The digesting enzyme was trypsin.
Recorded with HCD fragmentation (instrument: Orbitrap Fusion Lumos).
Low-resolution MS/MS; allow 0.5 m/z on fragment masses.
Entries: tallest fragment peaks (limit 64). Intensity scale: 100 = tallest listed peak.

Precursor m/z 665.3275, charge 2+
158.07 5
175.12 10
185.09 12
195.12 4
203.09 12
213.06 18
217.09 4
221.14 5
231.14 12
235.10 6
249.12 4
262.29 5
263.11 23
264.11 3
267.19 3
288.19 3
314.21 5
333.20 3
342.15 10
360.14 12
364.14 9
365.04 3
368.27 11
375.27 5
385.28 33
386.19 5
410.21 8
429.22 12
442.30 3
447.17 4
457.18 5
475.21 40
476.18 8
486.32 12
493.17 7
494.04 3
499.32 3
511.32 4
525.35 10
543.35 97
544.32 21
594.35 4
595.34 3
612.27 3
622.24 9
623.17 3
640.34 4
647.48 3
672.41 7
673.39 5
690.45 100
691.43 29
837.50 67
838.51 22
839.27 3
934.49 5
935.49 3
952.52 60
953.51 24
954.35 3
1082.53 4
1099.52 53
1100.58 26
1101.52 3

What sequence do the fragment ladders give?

The 2+ precursor at m/z 665.3275 corresponds to a neutral mass of 1328.640 Da.

y series, C-terminal end first, starting from the mass of water plus a proton (19.018):
y1 175.12: +156.10 = R
y2 288.19: +113.07 = L/I
y3 385.28: +97.09 = P
y4 486.32: +101.04 = T
y5 543.35: +57.03 = G
y6 690.45: +147.10 = F
y7 837.50: +147.05 = F
y8 952.52: +115.02 = D
y9 1099.52: +147.00 = F
From the last y ion to the whole peptide (MH+): 230.13 = possibly D + D, or E + T, or M + V (order not shown)

b ions read from the N-terminal end; the starting point is a proton (1.007):
b2 231.14: +230.13 = possibly D + D, or E + T, or M + V (order not shown)
b4 493.17: +262.03 = possibly D + F, or D + M(+15.99), or M + M, or V + Y (order not shown)
b5 640.34: +147.17 = F

So far the sequence reads (230.13 Da)FDFFGTPLR, with masses in place of the unread parts. Each L may be isoleucine.

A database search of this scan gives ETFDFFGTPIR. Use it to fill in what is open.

Gap 230.13 -> ET (230.090)
Whole peptide: calculated 1328.640 Da, measured 1328.640.

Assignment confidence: 99%
Peaks accounted for: 158.07 is y1-NH3; 175.12 is y1; 203.09 is a2; 213.06 is b2-H2O; 231.14 is b2; 288.19 is y2; 360.14 is b3-H2O; 368.27 is y3-NH3; 385.28 is y3; 386.19 is y3 13C; 475.21 is b4-H2O; 486.32 is y4; 493.17 is b4; 494.04 is b4 13C; 525.35 is y5-H2O; 543.35 is y5; 544.32 is y5 13C; 612.27 is a5; 622.24 is b5-H2O; 623.17 is b5-H2O 13C; 640.34 is b5; 672.41 is y6-H2O; 690.45 is y6; 691.43 is y6 13C; 837.50 is y7; 838.51 is y7 13C; 934.49 is y8-H2O; 952.52 is y8; 953.51 is y8 13C; 1082.53 is y9-NH3; 1099.52 is y9; 1100.58 is y9 13C